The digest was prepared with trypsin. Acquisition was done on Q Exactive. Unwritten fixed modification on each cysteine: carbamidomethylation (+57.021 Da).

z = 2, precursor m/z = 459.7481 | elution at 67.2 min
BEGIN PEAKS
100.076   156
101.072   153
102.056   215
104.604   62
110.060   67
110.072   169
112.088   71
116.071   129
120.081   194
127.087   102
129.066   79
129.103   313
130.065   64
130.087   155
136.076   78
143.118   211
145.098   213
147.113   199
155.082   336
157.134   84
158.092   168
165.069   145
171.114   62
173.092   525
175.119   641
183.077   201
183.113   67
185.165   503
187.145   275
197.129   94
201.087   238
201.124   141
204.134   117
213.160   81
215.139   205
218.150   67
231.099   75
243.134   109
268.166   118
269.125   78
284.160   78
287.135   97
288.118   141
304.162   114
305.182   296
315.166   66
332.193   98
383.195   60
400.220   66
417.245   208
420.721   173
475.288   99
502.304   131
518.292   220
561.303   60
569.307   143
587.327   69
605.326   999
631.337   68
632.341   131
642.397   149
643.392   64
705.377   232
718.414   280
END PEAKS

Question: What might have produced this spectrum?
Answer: EAISTLER (prob. 0.99)

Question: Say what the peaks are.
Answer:
| m/z | ion |
|---|---|
| 102.06 | a(1) |
| 112.09 | imm(R-NH3) |
| 158.09 | y(1)-NH3 |
| 173.09 | a(2) |
| 175.12 | y(1) |
| 183.08 | b(2)-H2O |
| 201.09 | b(2) |
| 287.14 | y(2)-NH3 |
| 304.16 | y(2) |
| 383.20 | b(4)-H2O |
| 400.22 | y(3)-NH3 |
| 417.25 | y(3) |
| 518.29 | y(4) |
| 605.33 | y(5) |
| 718.41 | y(6) |

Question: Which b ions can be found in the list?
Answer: b2.

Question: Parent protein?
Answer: FCD domain protein (L490_0678, A0ABR4RGJ4), residues 88 to 95.